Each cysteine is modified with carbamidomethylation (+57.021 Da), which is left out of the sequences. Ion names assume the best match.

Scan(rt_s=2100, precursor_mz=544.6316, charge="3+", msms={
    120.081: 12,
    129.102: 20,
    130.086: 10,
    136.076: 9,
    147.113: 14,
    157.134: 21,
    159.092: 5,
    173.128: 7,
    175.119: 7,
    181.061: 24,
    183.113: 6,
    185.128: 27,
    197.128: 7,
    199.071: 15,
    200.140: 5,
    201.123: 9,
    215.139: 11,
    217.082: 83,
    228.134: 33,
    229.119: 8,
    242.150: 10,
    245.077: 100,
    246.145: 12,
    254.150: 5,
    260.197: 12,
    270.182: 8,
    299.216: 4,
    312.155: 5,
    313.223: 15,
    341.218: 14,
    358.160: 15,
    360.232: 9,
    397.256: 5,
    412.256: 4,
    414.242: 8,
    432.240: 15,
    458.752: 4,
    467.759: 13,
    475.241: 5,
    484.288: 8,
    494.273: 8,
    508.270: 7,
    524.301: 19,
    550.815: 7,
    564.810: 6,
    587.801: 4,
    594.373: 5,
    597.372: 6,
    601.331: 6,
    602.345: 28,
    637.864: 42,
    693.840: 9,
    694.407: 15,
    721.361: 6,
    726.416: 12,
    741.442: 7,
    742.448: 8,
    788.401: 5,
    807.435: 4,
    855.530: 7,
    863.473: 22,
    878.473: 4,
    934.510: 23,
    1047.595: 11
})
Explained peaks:
mz,ion
147.113,y1+
260.197,y2+
397.256,y3+
484.288,y4+
597.372,y5+
726.416,y6+
863.473,y7+
432.240,y7++
934.510,y8+
467.759,y8++
1047.595,y9+
524.301,y9++
602.345,y11++
637.864,y12++
694.407,y13++
245.077,b2+
358.160,b3+
129.102,y1-H2O+
130.086,y1-NH3+
458.752,y8-H2O++
217.082,a2+
157.134,int LA-CO
173.128,int LS-CO
183.113,int LS-H2O
185.128,int LA
201.123,int LS
228.134,int AGV
242.150,int LAG
270.182,int GVI
341.218,int LAGV
Best candidate: DELAGVIAHELSHIK (0.99)
Monoisotopic mass: 1630.8679 Da; Precursor mass error: +3.1 ppm; Intensity explained: 70%; Backbone bonds with an ion: 12 of 14; Protein match: Protease HtpX homolog (htpX, B5Y7L8); Location: 132-146; Observed mass: 1630.873 Da; Order not shown by the fragments: D1-E2, G5-V6

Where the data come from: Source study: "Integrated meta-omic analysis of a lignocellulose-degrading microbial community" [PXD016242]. The sample: organism: SEM1b microbial consortium (Ruminiclostridium thermocellum, Coprothermobacter proteolyticus, Methanothermobacter thermautotrophicus and others); material: cells from culture; medium: spruce cellulose medium; time: 13 h. Protease used: trypsin. Spectra were acquired by HCD fragmentation; the instrument was Q Exactive.